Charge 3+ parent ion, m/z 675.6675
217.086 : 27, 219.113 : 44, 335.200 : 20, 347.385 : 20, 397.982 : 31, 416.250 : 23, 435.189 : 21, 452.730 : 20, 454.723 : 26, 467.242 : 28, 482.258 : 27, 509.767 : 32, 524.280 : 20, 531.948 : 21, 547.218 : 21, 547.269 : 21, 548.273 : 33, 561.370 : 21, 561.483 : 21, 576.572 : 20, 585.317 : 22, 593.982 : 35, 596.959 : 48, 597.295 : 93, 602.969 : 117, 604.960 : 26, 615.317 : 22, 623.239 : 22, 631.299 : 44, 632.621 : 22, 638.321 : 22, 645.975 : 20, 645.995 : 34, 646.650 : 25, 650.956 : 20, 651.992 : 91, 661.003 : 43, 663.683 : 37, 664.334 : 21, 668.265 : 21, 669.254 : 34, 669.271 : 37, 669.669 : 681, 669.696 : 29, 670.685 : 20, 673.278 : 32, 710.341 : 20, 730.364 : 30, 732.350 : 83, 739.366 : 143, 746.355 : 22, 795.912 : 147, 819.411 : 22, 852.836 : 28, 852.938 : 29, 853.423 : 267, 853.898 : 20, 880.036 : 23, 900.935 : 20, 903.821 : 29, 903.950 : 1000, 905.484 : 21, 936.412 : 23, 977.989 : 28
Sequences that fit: {"AFTDLT[Formyl]RPYSLFSYSTK": "doubtful, 25%", "AFTDLTRPYS[Formyl]LFSYSTK": "doubtful, 10%"}
Observed mass: 2023.981 Da
Fragment annotation under the best match:
217.086 : 27 (n/a), 219.113 : 44 (b(2)), 335.200 : 20 (n/a), 347.385 : 20 (n/a), 397.982 : 31 (n/a), 416.250 : 23 (n/a), 435.189 : 21 (b(4)), 452.730 : 20 (n/a), 454.723 : 26 (n/a), 467.242 : 28 (n/a), 482.258 : 27 (n/a), 509.767 : 32 (n/a), 524.280 : 20 (n/a), 531.948 : 21 (n/a), 547.218 : 21 (n/a), 547.269 : 21 (b(9)²⁺), 548.273 : 33 (b(5)), 561.370 : 21 (n/a), 561.483 : 21 (n/a), 576.572 : 20 (n/a), 585.317 : 22 (n/a), 593.982 : 35 (n/a), 596.959 : 48 (n/a), 597.295 : 93 (n/a), 602.969 : 117 (y(15)³⁺), 604.960 : 26 (n/a), 615.317 : 22 (n/a), 623.239 : 22 (n/a), 631.299 : 44 (n/a), 632.621 : 22 (n/a), 638.321 : 22 (b(11)-H2O²⁺), 645.975 : 20 (n/a), 645.995 : 34 (n/a), 646.650 : 25 (n/a), 650.956 : 20 (n/a), 651.992 : 91 (y(16)³⁺), 661.003 : 43 (n/a), 663.683 : 37 (n/a), 664.334 : 21 (n/a), 668.265 : 21 (n/a), 669.254 : 34 (n/a), 669.271 : 37 (n/a), 669.669 : 681 (precursor-H2O³⁺), 669.696 : 29 (n/a), 670.685 : 20 (n/a), 673.278 : 32 (n/a), 710.341 : 20 (n/a), 730.364 : 30 (y(12)-H2O²⁺), 732.350 : 83 (y(6)), 739.366 : 143 (y(12)²⁺), 746.355 : 22 (n/a), 795.912 : 147 (y(13)²⁺), 819.411 : 22 (n/a), 852.836 : 28 (n/a), 852.938 : 29 (n/a), 853.423 : 267 (y(14)²⁺), 853.898 : 20 (n/a), 880.036 : 23 (n/a), 900.935 : 20 (n/a), 903.821 : 29 (n/a), 903.950 : 1000 (y(15)²⁺), 905.484 : 21 (n/a), 936.412 : 23 (n/a), 977.989 : 28 (n/a)

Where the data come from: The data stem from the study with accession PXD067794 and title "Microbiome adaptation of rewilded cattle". The sample was prepared from Bos taurus. The peptides result from digestion with trypsin. Run on timsTOF Pro.